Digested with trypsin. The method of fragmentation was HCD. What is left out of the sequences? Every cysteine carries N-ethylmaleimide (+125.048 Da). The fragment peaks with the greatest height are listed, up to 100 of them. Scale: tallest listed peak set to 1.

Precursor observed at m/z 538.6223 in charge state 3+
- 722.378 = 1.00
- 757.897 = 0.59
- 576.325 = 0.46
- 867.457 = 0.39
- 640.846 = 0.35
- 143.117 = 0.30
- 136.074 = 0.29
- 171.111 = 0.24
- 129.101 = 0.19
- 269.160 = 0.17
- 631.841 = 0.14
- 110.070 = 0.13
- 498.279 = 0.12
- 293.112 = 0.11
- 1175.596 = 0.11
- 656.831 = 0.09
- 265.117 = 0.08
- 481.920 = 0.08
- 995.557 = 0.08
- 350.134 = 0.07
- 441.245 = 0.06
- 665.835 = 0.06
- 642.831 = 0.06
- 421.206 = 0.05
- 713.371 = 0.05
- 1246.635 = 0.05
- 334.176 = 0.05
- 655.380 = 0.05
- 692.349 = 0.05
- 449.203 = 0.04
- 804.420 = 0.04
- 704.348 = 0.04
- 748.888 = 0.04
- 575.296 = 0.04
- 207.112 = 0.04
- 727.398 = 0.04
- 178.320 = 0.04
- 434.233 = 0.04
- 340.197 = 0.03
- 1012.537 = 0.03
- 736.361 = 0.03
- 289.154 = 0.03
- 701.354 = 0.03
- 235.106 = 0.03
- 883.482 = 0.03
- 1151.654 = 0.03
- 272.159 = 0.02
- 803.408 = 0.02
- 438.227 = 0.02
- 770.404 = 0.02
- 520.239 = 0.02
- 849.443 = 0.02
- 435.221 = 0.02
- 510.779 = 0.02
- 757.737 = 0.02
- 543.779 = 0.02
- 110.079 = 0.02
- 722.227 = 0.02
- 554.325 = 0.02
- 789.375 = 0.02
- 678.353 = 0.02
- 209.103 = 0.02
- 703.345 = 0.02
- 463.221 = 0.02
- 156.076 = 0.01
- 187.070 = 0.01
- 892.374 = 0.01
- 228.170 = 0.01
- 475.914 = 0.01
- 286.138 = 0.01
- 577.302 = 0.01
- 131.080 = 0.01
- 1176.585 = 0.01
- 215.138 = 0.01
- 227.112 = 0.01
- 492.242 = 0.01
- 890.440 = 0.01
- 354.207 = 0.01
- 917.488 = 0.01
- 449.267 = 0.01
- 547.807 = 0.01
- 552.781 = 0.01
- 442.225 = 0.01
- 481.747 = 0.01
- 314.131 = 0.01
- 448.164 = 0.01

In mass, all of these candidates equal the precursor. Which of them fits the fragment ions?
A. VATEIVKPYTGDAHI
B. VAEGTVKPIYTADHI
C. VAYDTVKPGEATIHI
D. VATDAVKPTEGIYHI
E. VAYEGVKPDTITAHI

Choose E, VAYEGVKPDTITAHI. For the b and y ions, the match counts are 6 for A, 4 for B, 8 for C, 7 for D and 20 for E.

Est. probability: 99%
Labelled peaks:
| m/z | ion |
|---|---|
| 722.378 | y13^2 |
| 757.897 | y14^2 |
| 576.325 | y11^2 |
| 867.457 | y8 |
| 640.846 | y12^2 |
| 143.117 | a2 |
| 136.074 | imm. Y |
| 171.111 | b2 |
| 269.160 | y2 |
| 631.841 | y12-H2O^2 |
| 110.070 | imm. H |
| 498.279 | y9^2 |
| 293.112 | YE internal |
| 265.117 | YE-CO internal |
| 481.920 | y13^3 |
| 995.557 | y9 |
| 350.134 | YEG internal |
| 441.245 | y4 |
| 713.371 | y13-H2O^2 |
| 334.176 | b3 |
| 655.380 | y6 |
| 449.203 | YEGV internal |
| 748.888 | y14-H2O^2 |
| 207.112 | AY-CO internal |
| 434.233 | y8^2 |
| 340.197 | y3 |
| 235.106 | AY internal |
| 1151.654 | y11 |
| 770.404 | y7 |
| 520.239 | b5 |
| 849.443 | y8-H2O |
| 435.221 | a4 |
| 554.325 | y5 |
| 209.103 | AH internal |
| 463.221 | b4 |
| 187.070 | EG internal |
| 228.170 | VK internal |
| 286.138 | EGV internal |
| 215.138 | TI internal |
| 492.242 | a5 |
| 547.807 | y10^2 |